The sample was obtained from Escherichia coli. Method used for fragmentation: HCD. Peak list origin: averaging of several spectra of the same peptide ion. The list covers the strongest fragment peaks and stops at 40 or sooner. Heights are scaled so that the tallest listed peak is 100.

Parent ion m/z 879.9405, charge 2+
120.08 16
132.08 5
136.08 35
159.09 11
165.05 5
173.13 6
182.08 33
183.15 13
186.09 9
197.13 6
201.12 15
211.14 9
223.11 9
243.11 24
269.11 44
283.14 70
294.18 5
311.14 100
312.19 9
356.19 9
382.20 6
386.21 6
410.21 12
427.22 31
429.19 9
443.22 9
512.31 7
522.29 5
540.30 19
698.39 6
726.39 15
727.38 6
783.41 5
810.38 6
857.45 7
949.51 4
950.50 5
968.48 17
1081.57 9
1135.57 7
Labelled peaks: Imm-F = 120.08 | Imm-Y = 136.08 | Imm-W = 159.09 | internal LS-CO = 173.13 | y1 = 182.08 | internal PI-CO = 183.15 | internal GQ = 186.09 | internal VP = 197.13 | internal LS = 201.12 | internal PI = 211.14 | internal GGQ = 243.11 | y2 = 269.11 | a2 = 283.14 | internal PIT-H2O = 294.18 | b2 = 311.14 | internal PIT = 312.19 | internal GGQL = 356.19 | y3 = 382.20 | internal GQLS = 386.21 | b3 = 410.21 | internal PITD = 427.22 | internal WGGQ = 429.19 | internal PITDL = 540.30 | internal PITDLW = 726.39 | internal PITDLW 13C = 727.38 | y7 = 810.38 | b8 = 949.51 | b8 13C = 950.50
Putative IDs:
1. YFVPITDLWGGQLSY, probability 0.99
Modified residues: none; Elemental formula: C86H119N17O23; Calculated mass: 1757.8665 Da; Intensity explained: 85%; Bonds covered: 6 of 14; Protein: Nucleoside-specific channel-forming protein Tsx (tsx, P0A927); Taxon: Escherichia coli; Residues the ladder does not order: Y1-F2, P4-L8, W9-Q12